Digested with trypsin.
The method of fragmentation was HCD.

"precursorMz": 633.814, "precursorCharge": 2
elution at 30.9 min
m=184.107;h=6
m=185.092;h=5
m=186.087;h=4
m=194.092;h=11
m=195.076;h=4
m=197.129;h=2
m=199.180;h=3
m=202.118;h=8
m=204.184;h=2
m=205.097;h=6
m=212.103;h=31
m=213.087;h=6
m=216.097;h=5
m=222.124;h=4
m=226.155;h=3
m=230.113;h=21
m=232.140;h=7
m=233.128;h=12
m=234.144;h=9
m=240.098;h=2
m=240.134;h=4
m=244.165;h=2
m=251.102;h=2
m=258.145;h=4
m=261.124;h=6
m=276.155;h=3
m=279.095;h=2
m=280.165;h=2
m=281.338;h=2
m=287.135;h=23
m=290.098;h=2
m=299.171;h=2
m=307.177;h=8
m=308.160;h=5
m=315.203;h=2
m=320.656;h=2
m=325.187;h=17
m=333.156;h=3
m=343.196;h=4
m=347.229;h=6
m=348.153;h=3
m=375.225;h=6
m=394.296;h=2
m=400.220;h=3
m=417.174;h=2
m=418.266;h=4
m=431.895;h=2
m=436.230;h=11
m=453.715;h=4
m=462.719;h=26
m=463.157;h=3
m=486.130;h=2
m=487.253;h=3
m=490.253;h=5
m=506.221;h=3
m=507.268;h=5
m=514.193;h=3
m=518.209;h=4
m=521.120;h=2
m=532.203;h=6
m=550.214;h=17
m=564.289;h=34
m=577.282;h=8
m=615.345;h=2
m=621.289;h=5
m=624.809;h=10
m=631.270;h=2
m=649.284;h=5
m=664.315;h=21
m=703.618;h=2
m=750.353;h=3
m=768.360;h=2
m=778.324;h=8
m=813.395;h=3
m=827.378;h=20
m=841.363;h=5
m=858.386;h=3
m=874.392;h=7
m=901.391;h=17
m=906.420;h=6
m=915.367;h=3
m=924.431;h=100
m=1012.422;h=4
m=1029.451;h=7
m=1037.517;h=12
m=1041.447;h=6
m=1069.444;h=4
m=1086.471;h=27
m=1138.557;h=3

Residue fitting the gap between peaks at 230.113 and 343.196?
The match is leucine or isoleucine (L/I): gap 113.083, residue mass 113.084.

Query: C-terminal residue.
Lysine, written K.

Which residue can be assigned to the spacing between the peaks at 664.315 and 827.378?
Observed difference: 163.063. Matching residue: tyrosine (Y). Residue mass: 163.063.

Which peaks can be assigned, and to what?
924.43 y8
212.10 b2-H2O
462.72 y8^2
230.11 b2
664.32 y6
827.38 y7
325.19 b3-H2O
550.21 PYSSD internal
1037.52 y9
233.13 PY-CO internal
624.81 precursor-H2O^2
202.12 a2
577.28 y5
874.39 b8-H2O
213.09 b2-NH3
375.23 y3
906.42 y8-H2O
261.12 PY internal
649.28 PYSSDV internal
490.25 y4
258.15 y2-H2O
343.20 b3
453.72 y8-H2O^2
276.16 y2
1138.56 y10
348.15 PYS internal
315.20 a3
251.10 YS internal
290.10 SSD internal

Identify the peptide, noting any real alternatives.
QTIPYSSDVEK
Assignment confidence: near certain, 99%
Alternatives: n/a

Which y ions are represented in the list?
y2, y3, y4, y5, y6, y7, y8, y9 and y10.

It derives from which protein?
ATPase, ParA family (CT0883, Q8KE10), residues 203 to 213.

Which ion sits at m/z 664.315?
The peak at m/z 664.315 is the ion y6, which here means the last 6 residues (SSDVEK), charge 1+.

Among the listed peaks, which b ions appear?
b2 and b3.